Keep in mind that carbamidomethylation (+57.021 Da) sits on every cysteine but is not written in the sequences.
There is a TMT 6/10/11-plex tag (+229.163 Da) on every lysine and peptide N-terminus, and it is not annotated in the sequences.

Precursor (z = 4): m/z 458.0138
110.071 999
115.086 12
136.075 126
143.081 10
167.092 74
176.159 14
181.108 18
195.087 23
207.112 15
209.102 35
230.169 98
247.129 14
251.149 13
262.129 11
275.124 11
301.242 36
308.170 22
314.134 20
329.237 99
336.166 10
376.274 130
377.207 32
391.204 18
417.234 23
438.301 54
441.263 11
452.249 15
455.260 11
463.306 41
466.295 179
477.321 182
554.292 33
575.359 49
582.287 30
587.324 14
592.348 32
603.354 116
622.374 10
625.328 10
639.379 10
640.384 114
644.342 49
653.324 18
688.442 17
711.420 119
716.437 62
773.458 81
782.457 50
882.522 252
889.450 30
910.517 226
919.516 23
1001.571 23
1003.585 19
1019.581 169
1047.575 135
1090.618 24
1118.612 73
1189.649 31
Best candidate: VHHLGHHAAYTK
Chance of being right: 99%
Modifications: only the fixed ones
Elemental formula: C78[13C]8H131N23[15N]2O19
Theoretical neutral mass: 1828.0262 Da
Error: -0.1 ppm
Matched intensity: 88%
Cleavages seen: 11 of 11
Organism: Nematostella vectensis
Labelled peaks:
- 376.274: y1
- 477.321: y2
- 640.384: y3
- 711.420: y4
- 782.457: y5
- 919.516: y6
- 329.237: b1
- 466.295: b2
- 603.354: b3
- 716.437: b4
- 773.458: b5
- 910.517: b6
- 1047.575: b7
- 1118.612: b8
- 1189.649: b9
- 622.374: y3-H2O
- 301.242: a1
- 438.301: a2
- 575.359: a3
- 688.442: a4
- 882.522: a6
- 1019.581: a7
- 1090.618: a8
- 115.086: int(AA-CO)
- 143.081: int(AA)
- 167.092: int(GH-CO)
- 181.108: int(HA-CO)
- 195.087: int(GH)
- 209.102: int(HA)
- 247.129: int(HH-CO)
- 251.149: int(HL)
- 275.124: int(HH)
- 308.170: int(HLG)
- 110.071: imm H
- 136.075: imm Y
- 230.169: cleaved tag

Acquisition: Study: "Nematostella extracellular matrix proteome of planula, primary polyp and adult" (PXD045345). The sample comes from Nematostella vectensis. Experimental condition: material: decellularized mesoglea (extracellular matrix). The peptides come from proteins digested with trypsin. Mass spectrometer: Q Exactive.